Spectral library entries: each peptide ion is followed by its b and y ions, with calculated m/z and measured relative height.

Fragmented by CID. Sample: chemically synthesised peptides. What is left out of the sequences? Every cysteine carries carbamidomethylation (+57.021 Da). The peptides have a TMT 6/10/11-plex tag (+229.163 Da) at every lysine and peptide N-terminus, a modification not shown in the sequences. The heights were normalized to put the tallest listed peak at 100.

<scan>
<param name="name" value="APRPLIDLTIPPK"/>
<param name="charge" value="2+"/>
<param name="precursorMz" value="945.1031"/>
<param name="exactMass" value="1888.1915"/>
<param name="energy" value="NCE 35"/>
<mz_values>301.207 376.276 439.295 473.328 496.808 553.350 554.361 563.358 570.381 603.874 619.900 651.414 660.416 668.426 683.465 708.942 746.477 757.469 764.498 784.513 795.003 877.582 897.597 992.609 1012.624 1105.693 1206.741 1319.825 1335.845 1416.878 1513.930 1588.999</mz_values>
<intensity_values>2 56 4 11 3 2 2 3 84 2 2 3 6 2 7 7 2 4 1 1 8 6 38 55 2 3 10 100 1 1 4 2</intensity_values>
<annotation>"b1+" "y1+" "b6++" "y2+" "b7++" "b8++" "b3+" "y8++" "y3+" "b9++" "y9++" "b4+" "b10++" "y10++" "y4+" "b11++" "y11++" "b12++" "b5+" "y5+" "y12++" "b6+" "y6+" "b7+" "y7+" "b8+" "b9+" "b10+" "y10+" "b11+" "b12+" "y12+"</annotation>
</scan>

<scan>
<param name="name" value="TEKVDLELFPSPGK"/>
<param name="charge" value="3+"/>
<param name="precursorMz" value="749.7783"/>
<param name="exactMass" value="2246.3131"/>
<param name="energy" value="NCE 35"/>
<mz_values>265.679 357.721 376.276 409.263 431.255 433.297 458.797 460.260 487.797 516.310 530.350 572.853 617.382 637.374 693.916 714.435 715.908 767.450 815.976 817.518 859.492 861.503 894.537 916.587 936.530 959.059 974.587 1031.614 1103.630 1144.698 1216.714 1273.740 1386.824 1533.893</mz_values>
<intensity_values>4 1 16 1 5 5 4 3 1 74 29 9 9 54 82 91 43 100 5 4 12 16 3 1 7 1 4 1 1 1 11 3 3 5</intensity_values>
<annotation>"y3++" "y5++" "y1+" "b3++" "y6++" "y2+" "b4++" "b2+" "y7++" "b5++" "y3+" "b6++" "y4+" "b7++" "b8++" "y5+" "y11++" "b9++" "b10++" "b3+" "b11++" "y6+" "y12++" "b4+" "b13++" "y13++" "y7+" "b5+" "y8+" "b6+" "y9+" "b7+" "b8+" "b9+"</annotation>
</scan>

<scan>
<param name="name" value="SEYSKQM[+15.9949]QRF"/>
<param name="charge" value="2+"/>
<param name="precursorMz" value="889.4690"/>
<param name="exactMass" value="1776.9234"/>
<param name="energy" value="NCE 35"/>
<mz_values>317.202 322.187 446.245 450.246 527.303 585.319 591.332 597.281 609.308 664.850 666.850 696.340 725.340 728.879 731.372 806.930 1053.598 1082.598 1169.630 1181.657 1328.692 1332.693 1461.736</mz_values>
<intensity_values>7 4 23 13 1 1 3 7 16 4 41 17 14 6 4 100 19 4 17 13 6 22 4</intensity_values>
<annotation>"b1+" "y2+" "b2+" "y3+" "b5++" "y7++" "b6++" "y4+" "b3+" "b7++" "y8++" "b4+" "y5+" "b8++" "y9++" "b9++" "b5+" "y6+" "y7+" "b6+" "b7+" "y8+" "y9+"</annotation>
</scan>

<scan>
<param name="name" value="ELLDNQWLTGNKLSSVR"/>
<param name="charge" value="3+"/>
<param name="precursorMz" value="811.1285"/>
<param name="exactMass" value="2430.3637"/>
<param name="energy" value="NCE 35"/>
<mz_values>274.187 359.213 361.219 448.251 459.800 472.297 545.333 561.336 585.381 595.856 652.398 700.408 745.438 814.451 866.489 918.593 924.002 936.025 942.509 980.544 992.567 1032.636 1036.083 1037.086 1079.599 1089.658 1128.589 1190.705 1241.673 1303.790 1342.720 1489.869 1513.785</mz_values>
<intensity_values>2 20 4 5 2 18 10 7 23 19 7 76 15 4 100 4 21 17 31 21 14 8 14 36 6 12 42 18 7 11 1 5 1</intensity_values>
<annotation>"y2+" "b1+" "y3+" "y4+" "y6++" "b2+" "y8++" "y5+" "b3+" "y9++" "y10++" "b4+" "y11++" "b5+" "y13++" "y6+" "y14++" "b12++" "b6+" "y15++" "b13++" "y7+" "b14++" "y16++" "b15++" "y8+" "b7+" "y9+" "b8+" "y10+" "b9+" "y11+" "b11+"</annotation>
</scan>

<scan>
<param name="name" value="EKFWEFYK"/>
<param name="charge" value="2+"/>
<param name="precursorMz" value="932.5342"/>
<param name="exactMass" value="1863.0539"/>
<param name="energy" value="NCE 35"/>
<mz_values>359.213 376.276 525.313 539.339 589.834 663.368 686.407 716.471 744.900 753.431 815.450 863.539 1001.529 1049.618 1148.598 1178.661 1325.729 1488.793 1505.856</mz_values>
<intensity_values>11 42 3 46 10 23 100 42 12 94 40 42 42 33 46 93 41 47 23</intensity_values>
<annotation>"b1+" "y1+" "b4++" "y2+" "b5++" "b6++" "y3+" "b2+" "b7++" "y7++" "y4+" "b3+" "y5+" "b4+" "y6+" "b5+" "b6+" "b7+" "y7+"</annotation>
</scan>

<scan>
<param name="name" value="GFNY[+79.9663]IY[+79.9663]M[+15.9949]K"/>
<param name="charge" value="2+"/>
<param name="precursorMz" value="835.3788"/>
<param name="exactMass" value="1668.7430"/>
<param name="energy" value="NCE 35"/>
<mz_values>287.192 376.276 434.260 440.216 523.311 548.303 561.731 618.752 692.287 766.341 791.333 879.425 904.417 1122.454 1147.446 1236.497 1294.482 1383.566</mz_values>
<intensity_values>18 100 43 1 21 59 5 14 2 44 54 39 55 39 68 35 54 13</intensity_values>
<annotation>"b1+" "y1+" "b2+" "y4++" "y2+" "b3+" "y5++" "y6++" "y7++" "y3+" "b4+" "y4+" "b5+" "y5+" "b6+" "y6+" "b7+" "y7+"</annotation>
</scan>

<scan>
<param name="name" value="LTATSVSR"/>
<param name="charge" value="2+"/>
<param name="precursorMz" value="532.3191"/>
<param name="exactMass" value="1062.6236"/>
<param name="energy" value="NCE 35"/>
<mz_values>175.119 262.151 343.254 361.219 444.302 448.251 515.339 549.299 616.387 620.336 703.419 721.384 802.487 889.519</mz_values>
<intensity_values>25 4 48 7 18 8 52 13 23 25 57 100 42 48</intensity_values>
<annotation>"y1+" "y2+" "b1+" "y3+" "b2+" "y4+" "b3+" "y5+" "b4+" "y6+" "b5+" "y7+" "b6+" "b7+"</annotation>
</scan>

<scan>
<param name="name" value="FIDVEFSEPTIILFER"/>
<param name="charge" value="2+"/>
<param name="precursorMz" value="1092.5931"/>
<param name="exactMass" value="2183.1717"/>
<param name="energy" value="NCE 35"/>
<mz_values>377.239 451.230 490.323 564.314 605.350 676.366 677.398 704.418 790.482 833.461 847.935 891.530 980.529 988.583 1067.561 1117.625 1196.604 1204.657 1351.726 1394.704 1480.768 1507.788 1579.837 1620.872 1694.864 1733.956 1807.948</mz_values>
<intensity_values>20 2 18 7 100 3 8 22 3 45 1 3 27 64 15 12 44 29 37 3 38 5 68 7 20 2 14</intensity_values>
<annotation>"b1+" "y3+" "b2+" "y4+" "b3+" "y11++" "y5+" "b4+" "y6+" "b5+" "y14++" "y7+" "b6+" "y8+" "b7+" "y9+" "b8+" "y10+" "y11+" "b10+" "y12+" "b11+" "y13+" "b12+" "y14+" "b13+" "y15+"</annotation>
</scan>

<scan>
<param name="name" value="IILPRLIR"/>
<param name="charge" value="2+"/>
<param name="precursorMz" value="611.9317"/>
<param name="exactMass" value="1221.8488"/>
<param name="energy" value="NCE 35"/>
<mz_values>175.119 343.254 401.287 411.792 440.808 456.338 468.334 524.876 569.422 654.441 767.525 822.576 880.609 935.660 1048.744</mz_values>
<intensity_values>11 72 11 33 6 61 17 33 100 44 39 11 83 11 72</intensity_values>
<annotation>"y1+" "b1+" "y3+" "b5++" "y7++" "b2+" "b6++" "b7++" "b3+" "y5+" "y6+" "b5+" "y7+" "b6+" "b7+"</annotation>
</scan>

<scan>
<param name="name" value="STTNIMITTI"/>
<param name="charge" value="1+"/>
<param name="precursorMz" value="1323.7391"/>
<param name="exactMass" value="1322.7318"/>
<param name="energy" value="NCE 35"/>
<mz_values>519.298 633.341 746.425 877.465 990.549 1091.597 1192.645</mz_values>
<intensity_values>3 23 46 85 100 54 26</intensity_values>
<annotation>"b3+" "b4+" "b5+" "b6+" "b7+" "b8+" "b9+"</annotation>
</scan>

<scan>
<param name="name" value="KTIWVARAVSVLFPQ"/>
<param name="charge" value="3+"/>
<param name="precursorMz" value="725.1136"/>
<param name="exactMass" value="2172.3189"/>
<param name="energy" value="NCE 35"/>
<mz_values>244.129 391.198 504.282 579.376 690.382 692.945 742.479 743.432 785.995 835.530 892.072 965.606 1014.132</mz_values>
<intensity_values>8 2 1 1 1 3 3 2 1 10 33 100 1</intensity_values>
<annotation>"y2+" "y3+" "y4+" "b6++" "y6+" "b8++" "b9++" "y13++" "b10++" "b11++" "b12++" "b13++" "b14++"</annotation>
</scan>

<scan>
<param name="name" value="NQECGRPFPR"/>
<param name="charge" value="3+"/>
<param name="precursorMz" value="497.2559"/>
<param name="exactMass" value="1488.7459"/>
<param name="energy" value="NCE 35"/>
<mz_values>175.119 258.650 272.172 336.701 344.213 365.211 419.240 445.227 472.272 487.737 509.748 516.293 536.264 573.777 601.314 609.798 658.324 672.394 761.345 818.366</mz_values>
<intensity_values>10 7 10 2 12 7 4 71 29 46 2 100 4 18 79 76 33 1 9 8</intensity_values>
<annotation>"y1+" "y4++" "y2+" "y5++" "b1+" "y6++" "y3+" "y7++" "b2+" "b6++" "y8++" "y4+" "b7++" "y9++" "b3+" "b8++" "b9++" "y5+" "b4+" "b5+"</annotation>
</scan>